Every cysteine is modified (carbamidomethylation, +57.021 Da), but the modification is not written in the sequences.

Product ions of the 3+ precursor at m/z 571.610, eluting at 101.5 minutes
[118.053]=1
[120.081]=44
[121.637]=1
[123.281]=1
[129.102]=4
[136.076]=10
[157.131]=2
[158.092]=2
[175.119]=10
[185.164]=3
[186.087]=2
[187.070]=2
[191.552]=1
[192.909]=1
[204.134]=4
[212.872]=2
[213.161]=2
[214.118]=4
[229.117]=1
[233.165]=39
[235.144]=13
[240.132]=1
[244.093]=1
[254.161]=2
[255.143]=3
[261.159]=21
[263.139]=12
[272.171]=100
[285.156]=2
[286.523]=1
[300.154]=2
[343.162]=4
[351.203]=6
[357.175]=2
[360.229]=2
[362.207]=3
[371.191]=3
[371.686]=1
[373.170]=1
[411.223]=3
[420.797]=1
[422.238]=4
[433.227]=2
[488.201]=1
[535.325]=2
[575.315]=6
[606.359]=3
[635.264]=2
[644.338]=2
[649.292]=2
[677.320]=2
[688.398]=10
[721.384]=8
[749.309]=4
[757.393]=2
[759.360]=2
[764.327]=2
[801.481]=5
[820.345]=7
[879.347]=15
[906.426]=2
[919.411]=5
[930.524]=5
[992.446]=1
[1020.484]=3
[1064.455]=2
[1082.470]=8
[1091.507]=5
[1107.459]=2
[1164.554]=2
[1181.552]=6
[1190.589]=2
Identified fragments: 204.134 y2, 351.203 y3, 422.238 y4, 535.325 y5, 606.359 y6, 721.384 y7, 649.292 b5, 764.327 b6, 879.347 b7, 992.446 b8, 1107.459 b9, 129.102 y1-H2O, 488.201 b8-NH3^2+, 300.154 internal-IDA, 371.191 internal-DALA, 120.081 imm. F
Top candidate: RFESEDDIDALAFGK
P(correct): 99%
Not ruled out: nothing close
Modified residues: none
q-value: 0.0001
Source protein: Stabilin-2 (Stab2, Q8R4U0)
Protein positions: 2500-2514
Species: Mus musculus
Observed mass: 1711.808 Da
Stretches of unproven order: R1-E5, G14-K15
Likely also present: FLVYVANFDEKDPR (3+), giving 175.119 y1, 261.159 b2, 272.171 y2, 360.229 b3, 644.338 y5, 759.360 y6, 906.426 y7, 1091.507 y9

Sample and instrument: Sampled organism(s): Mus musculus. Digest: trypsin.